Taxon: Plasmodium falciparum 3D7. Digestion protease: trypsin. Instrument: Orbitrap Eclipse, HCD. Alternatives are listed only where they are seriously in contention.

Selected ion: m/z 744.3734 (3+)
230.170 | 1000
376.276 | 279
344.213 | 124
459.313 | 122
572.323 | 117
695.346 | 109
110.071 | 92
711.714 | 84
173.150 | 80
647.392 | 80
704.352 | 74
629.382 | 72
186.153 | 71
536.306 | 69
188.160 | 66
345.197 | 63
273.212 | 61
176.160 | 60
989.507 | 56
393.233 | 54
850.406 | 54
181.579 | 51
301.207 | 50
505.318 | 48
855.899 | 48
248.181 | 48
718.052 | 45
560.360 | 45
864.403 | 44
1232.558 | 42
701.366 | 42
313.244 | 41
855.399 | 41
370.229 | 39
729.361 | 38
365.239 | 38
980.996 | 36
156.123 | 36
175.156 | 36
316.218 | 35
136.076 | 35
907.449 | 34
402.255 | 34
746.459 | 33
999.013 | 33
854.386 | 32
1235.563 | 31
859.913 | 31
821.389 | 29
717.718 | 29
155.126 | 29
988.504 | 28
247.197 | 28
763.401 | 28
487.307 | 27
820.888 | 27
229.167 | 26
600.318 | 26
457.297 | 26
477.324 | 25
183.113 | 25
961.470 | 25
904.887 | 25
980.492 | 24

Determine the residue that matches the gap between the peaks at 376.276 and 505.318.
Difference 129.042, in line with glutamate (E) (residue mass 129.043).

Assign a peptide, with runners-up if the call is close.
[+229.1629]-NIDEK[+229.1629]NS[+79.9663]EEEEK[+229.1629]
Confidence: 0.99

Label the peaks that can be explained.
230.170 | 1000 whole tag
376.276 | 279 y1+
344.213 | 124 b1+
459.313 | 122 none
572.323 | 117 b3+
695.346 | 109 none
110.071 | 92 none
711.714 | 84 prec-H3PO4+++
173.150 | 80 none
647.392 | 80 none
704.352 | 74 none
629.382 | 72 none
186.153 | 71 none
536.306 | 69 none
188.160 | 66 none
345.197 | 63 none
273.212 | 61 none
176.160 | 60 none
989.507 | 56 none
393.233 | 54 none
850.406 | 54 none
181.579 | 51 none
301.207 | 50 none
505.318 | 48 y2+
855.899 | 48 none
248.181 | 48 none
718.052 | 45 none
560.360 | 45 none
864.403 | 44 none
1232.558 | 42 none
701.366 | 42 b4+
313.244 | 41 none
855.399 | 41 none
370.229 | 39 none
729.361 | 38 none
365.239 | 38 none
980.996 | 36 none
156.123 | 36 none
175.156 | 36 none
316.218 | 35 a1+
136.076 | 35 none
907.449 | 34 none
402.255 | 34 none
746.459 | 33 none
999.013 | 33 none
854.386 | 32 none
1235.563 | 31 none
859.913 | 31 none
821.389 | 29 y9-H2O++
717.718 | 29 none
155.126 | 29 none
988.504 | 28 none
247.197 | 28 none
763.401 | 28 y4+
487.307 | 27 y2-H2O+
820.888 | 27 none
229.167 | 26 none
600.318 | 26 none
457.297 | 26 b2+
477.324 | 25 none
183.113 | 25 none
961.470 | 25 y6-H3PO4+
904.887 | 25 none
980.492 | 24 none

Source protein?
Origin recognition complex subunit 2 (PF3D7_0705300, Q8IC17), residues 454 to 465.